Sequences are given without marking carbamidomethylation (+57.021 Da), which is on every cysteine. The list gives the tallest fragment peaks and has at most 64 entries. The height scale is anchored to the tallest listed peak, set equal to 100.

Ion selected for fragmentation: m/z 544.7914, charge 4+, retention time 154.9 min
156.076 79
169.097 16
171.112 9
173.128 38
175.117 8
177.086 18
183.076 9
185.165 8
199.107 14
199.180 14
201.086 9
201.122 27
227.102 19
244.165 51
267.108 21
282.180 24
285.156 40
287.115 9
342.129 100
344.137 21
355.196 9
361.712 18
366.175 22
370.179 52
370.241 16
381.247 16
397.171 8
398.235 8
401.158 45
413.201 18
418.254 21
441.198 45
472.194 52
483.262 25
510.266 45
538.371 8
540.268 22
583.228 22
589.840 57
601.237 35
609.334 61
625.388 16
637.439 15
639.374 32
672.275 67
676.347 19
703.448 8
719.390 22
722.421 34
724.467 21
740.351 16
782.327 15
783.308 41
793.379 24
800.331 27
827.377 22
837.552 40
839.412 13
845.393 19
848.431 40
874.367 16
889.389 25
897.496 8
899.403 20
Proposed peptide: KKPALVSIPEDVVQAEAGGMH, probability 0.99
PTMs: none | Formula: C95H158N26O30S | Calculated mass: 2175.1358 Da | Precursor error: +0.3 ppm | Intensity explained: 48% | Cleavages seen: 14 of 20 | Taxon: Homo sapiens | Precursor neutral mass: 2175.136 Da | Order not shown by the fragments: K1-L5, P9-D11
Explained peaks: 156.076 = y1, 282.180 = internal PAL, 287.115 = y2, 342.129 = internal PED, 344.137 = y3, 381.247 = internal PALV, 398.235 = internal VVQA, 401.158 = y4, 441.198 = y9-H2O²⁺, 472.194 = y5, 538.371 = b5, 540.268 = internal PEDVV, 583.228 = y6-H2O, 589.840 = b11²⁺, 601.237 = y6, 637.439 = b6, 639.374 = b12²⁺, 672.275 = y7, 724.467 = b7, 782.327 = y8-H2O, 783.308 = y8-NH3, 800.331 = y8, 837.552 = b8, 899.403 = y9

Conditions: This sample is of Homo sapiens origin. These are HCD spectra.